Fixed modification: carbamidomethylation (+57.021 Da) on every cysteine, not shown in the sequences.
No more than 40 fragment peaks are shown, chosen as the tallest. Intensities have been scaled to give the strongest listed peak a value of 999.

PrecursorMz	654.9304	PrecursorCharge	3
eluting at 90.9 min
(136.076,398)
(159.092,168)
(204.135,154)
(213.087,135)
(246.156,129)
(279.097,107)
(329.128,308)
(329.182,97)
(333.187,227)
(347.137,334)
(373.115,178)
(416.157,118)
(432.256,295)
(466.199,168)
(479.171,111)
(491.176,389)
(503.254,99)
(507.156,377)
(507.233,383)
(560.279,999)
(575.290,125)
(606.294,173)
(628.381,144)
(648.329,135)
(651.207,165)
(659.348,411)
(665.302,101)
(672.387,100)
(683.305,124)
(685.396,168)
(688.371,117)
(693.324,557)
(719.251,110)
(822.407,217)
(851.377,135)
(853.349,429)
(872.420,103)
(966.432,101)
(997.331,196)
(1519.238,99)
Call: CSVCPDYDLCSVCE[+14.0157]GK
Assignment confidence: 90%
PTMs: methylation on E14
Matched intensity: 43%
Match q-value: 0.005
Source protein: Sequestosome-1 (SQSTM1, Q13501)
Residues: 142-157
Organism: Homo sapiens
Precursor neutral mass: 1961.769 Da
Fragment matches:
204.135 y2
507.233 y4
606.294 y5
693.324 y6
853.349 y7
966.432 y8
347.137 b3
719.251 b6
997.331 b8
329.182 y3-H2O
329.128 b3-H2O
373.115 internal-CPD
491.176 internal-PDYD
136.076 imm Y

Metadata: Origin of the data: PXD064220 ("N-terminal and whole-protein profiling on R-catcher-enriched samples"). Organism(s): Homo sapiens. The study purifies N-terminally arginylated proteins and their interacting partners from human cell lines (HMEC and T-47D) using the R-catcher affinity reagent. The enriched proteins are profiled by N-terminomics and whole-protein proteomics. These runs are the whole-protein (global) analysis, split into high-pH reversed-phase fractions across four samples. Protease used: trypsin. Tandem mass spectra were obtained on Q Exactive by means of HCD fragmentation.